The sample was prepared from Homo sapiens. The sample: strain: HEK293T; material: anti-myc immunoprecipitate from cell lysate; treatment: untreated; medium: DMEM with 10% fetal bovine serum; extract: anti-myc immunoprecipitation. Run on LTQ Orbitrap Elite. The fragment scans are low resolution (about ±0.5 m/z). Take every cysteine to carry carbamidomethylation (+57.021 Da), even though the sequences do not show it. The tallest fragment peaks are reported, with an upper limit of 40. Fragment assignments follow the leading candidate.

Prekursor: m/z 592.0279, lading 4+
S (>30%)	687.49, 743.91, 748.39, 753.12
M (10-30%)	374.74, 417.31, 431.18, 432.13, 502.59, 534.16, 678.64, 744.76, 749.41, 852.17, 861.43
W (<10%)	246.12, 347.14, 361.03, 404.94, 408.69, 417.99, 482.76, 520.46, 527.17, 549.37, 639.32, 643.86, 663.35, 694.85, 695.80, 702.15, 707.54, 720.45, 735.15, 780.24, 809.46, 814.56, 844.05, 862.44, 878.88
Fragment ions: {"y2": 246.12, "y6": 663.35, "y12++": 643.86, "y13++": 687.49, "y14++": 753.12, "y14+++": 502.59, "y15++": 809.46, "b6": 748.39, "b6++": 374.74, "b7": 861.43, "b11++": 694.85, "b13++": 780.24, "b13+++": 520.46, "b15++": 852.17, "y14-H2O++": 743.91, "b14-H2O++": 814.56, "b7++ or b11-H3PO4+++": 431.18, "b6 M+1": 749.41, "b7 M+1": 862.44}
Leading candidate: ALRDEYIMSKT[+79.9663]LGSGACGEVK (about even, 60%); alternatively ALRDEYIMS[+79.9663]KTLGSGACGEVK (less likely, 20%); alternatively ALRDEYIMSKTLGS[+79.9663]GACGEVK (less likely, 15%)
Same sequence; the site is what is uncertain.
Protein: Serine/threonine-protein kinase Chk2 (CHEK2, O96017)
Protein positions: 215-235
Observed mass: 2364.082 Da